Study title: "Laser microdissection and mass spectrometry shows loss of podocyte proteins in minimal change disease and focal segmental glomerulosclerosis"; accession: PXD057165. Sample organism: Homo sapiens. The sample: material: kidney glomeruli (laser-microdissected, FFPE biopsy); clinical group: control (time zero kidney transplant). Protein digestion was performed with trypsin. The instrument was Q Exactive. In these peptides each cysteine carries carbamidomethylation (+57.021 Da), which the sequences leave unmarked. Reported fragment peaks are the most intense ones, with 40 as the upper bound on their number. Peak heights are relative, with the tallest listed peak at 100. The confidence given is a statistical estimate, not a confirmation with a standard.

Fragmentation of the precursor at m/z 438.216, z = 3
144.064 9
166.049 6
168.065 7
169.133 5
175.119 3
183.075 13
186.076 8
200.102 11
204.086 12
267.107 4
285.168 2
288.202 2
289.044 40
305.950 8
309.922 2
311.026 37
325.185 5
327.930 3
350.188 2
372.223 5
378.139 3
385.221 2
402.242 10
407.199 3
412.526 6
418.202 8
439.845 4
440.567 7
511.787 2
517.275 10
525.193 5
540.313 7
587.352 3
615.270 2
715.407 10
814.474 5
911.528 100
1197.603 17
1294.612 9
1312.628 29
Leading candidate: DLRN[Deamidated]DEHTRR (favoured)
Peak assignments:
144.064 9 ?
166.049 6 ?
168.065 7 ?
169.133 5 ?
175.119 3 y1
183.075 13 ?
186.076 8 ?
200.102 11 ?
204.086 12 ?
267.107 4 ?
285.168 2 y4²⁺
288.202 2 ?
289.044 40 ?
305.950 8 ?
309.922 2 ?
311.026 37 ?
325.185 5 ?
327.930 3 ?
350.188 2 ?
372.223 5 ?
378.139 3 ?
385.221 2 b3
402.242 10 ?
407.199 3 y6²⁺
412.526 6 ?
418.202 8 ?
439.845 4 ?
440.567 7 ?
511.787 2 ?
517.275 10 ?
525.193 5 ?
540.313 7 ?
587.352 3 ?
615.270 2 b5
715.407 10 ?
814.474 5 ?
911.528 100 ?
1197.603 17 y9
1294.612 9 ?
1312.628 29 parent